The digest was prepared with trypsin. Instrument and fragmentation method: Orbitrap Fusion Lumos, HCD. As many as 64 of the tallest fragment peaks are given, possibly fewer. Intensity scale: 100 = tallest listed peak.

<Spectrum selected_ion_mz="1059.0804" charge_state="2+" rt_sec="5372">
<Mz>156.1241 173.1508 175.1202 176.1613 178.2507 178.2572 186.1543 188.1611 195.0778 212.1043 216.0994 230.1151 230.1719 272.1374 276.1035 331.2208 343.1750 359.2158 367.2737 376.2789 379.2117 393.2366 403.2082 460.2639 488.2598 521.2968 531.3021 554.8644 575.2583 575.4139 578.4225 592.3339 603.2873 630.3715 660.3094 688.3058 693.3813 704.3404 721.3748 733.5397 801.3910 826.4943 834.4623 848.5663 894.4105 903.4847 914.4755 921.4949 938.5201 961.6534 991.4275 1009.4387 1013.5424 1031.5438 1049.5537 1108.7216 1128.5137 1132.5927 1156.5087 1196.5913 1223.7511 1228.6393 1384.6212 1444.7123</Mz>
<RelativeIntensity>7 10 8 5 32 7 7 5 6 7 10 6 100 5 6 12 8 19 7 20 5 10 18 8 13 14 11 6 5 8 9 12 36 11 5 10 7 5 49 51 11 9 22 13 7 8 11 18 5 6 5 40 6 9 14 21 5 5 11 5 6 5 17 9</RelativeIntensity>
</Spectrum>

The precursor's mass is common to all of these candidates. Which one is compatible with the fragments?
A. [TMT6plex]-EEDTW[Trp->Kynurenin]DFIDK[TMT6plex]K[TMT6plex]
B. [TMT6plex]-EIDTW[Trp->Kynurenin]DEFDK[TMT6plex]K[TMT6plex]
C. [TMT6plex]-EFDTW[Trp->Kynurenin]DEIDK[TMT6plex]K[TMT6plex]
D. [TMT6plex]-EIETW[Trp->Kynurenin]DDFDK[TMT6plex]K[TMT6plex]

[TMT6plex]-EEDTW[Trp->Kynurenin]DFIDK[TMT6plex]K[TMT6plex], option A. Count the b and y ions that match: 15 for A, 5 for B, 7 for C and 5 for D.

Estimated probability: 90%
Fragment matches: 376.2789 is y1, 733.5397 is y2, 848.5663 is y3, 961.6534 is y4, 1108.7216 is y5, 554.8644 is y5++, 1223.7511 is y6, 359.2158 is b1, 488.2598 is b2, 603.2873 is b3, 704.3404 is b4, 894.4105 is b5, 1009.4387 is b6, 1156.5087 is b7, 1384.6212 is b9, 991.4275 is b6-H2O, 331.2208 is a1, 460.2639 is a2, 1128.5137 is a7, 230.1719 is tag ion